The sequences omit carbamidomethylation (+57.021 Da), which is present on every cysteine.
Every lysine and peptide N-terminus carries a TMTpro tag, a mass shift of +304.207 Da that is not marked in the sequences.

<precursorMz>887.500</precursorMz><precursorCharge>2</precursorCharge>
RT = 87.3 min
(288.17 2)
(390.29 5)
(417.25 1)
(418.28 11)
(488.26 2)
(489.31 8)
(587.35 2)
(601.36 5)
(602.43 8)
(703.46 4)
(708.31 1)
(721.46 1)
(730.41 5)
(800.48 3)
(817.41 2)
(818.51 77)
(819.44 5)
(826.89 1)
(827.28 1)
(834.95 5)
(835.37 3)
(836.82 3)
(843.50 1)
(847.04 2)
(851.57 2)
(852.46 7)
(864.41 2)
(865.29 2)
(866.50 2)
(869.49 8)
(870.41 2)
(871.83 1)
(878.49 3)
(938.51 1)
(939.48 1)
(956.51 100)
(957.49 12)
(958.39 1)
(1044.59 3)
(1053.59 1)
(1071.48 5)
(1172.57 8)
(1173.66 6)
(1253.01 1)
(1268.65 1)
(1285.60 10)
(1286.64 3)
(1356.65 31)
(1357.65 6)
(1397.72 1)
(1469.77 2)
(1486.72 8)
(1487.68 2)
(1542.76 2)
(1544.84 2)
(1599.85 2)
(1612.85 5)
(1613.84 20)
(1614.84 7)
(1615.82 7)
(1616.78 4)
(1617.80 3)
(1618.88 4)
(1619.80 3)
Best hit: IALTDPEELAELR
Chance of being right: 0.99
Modifications: only the fixed ones
Calculated mass: 1772.9845 Da
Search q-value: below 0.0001
Species: Streptomyces formicae
Order not fixed by the main ion series: P6-E7
Annotation: 956.51 is y8; 818.51 is b5; 1356.65 is y12; 957.49 is y8 iso1; 418.28 is b1; 1285.60 is y11; 602.43 is b3; 1172.57 is y10; 489.31 is b2; 1486.72 is b11; 1173.66 is b8; 601.36 is y5; 819.44 is b5 iso1; 730.41 is y6; 1071.48 is y9; 390.29 is a1; 703.46 is b4; 1044.59 is b7; 800.48 is b5-H2O; 878.49 is precursor-H2O++; 1599.85 is b12; 288.17 is y2; 1469.77 is b11-NH3; 488.26 is y4; 1487.68 is b11 iso1; 417.25 is y3; 938.51 is y8-H2O

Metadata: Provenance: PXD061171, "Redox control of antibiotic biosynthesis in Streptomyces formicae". The sample was sourced from Streptomyces formicae. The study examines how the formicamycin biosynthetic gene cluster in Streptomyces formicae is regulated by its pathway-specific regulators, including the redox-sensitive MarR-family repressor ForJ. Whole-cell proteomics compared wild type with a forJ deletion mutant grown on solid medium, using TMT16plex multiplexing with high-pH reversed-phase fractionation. Proteins were subjected to digestion with trypsin. Fragmentation by CID; spectra measured on Orbitrap Eclipse. The fragment scans are low resolution (about ±0.5 m/z).